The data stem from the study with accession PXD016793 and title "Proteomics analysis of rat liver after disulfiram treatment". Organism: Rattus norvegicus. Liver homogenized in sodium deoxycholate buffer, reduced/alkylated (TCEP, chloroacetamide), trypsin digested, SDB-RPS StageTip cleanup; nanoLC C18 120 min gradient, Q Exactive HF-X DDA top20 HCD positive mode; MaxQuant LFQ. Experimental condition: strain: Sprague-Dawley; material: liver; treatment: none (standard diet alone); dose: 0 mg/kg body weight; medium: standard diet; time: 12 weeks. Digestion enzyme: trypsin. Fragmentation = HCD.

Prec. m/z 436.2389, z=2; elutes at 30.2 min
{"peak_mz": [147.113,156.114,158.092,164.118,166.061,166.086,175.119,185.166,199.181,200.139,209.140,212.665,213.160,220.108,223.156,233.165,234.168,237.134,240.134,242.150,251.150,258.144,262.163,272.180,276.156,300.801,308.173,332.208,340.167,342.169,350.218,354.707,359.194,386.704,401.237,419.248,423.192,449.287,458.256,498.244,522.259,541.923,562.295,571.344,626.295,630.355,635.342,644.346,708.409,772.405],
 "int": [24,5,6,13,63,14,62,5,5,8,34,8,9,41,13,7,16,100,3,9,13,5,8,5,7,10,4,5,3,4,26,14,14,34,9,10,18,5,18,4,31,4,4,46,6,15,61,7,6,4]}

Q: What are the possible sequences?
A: VHLVM[+15.9949]EK [near certain, 99%]

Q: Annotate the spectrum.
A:
147.113	y1
276.156	y2
423.192	y3
522.259	y4
635.342	y5
772.405	y6
386.704	y6²⁺
237.134	b2
350.218	b3
449.287	b4
258.144	y2-H2O
359.194	y3-CH4SO
571.344	y5-CH4SO
708.409	y6-CH4SO
354.707	y6-CH4SO²⁺
332.208	b3-H2O
209.140	a2
185.166	int. LV-CO
213.160	int. LV
223.156	int. HL-CO
251.150	int. HL

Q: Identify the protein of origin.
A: Phytanoyl-CoA dioxygenase, peroxisomal (Phyh, P57093), residues 246 to 252.

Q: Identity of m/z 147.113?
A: At m/z 147.113: y1, corresponding to the last residue (K), charge 1+.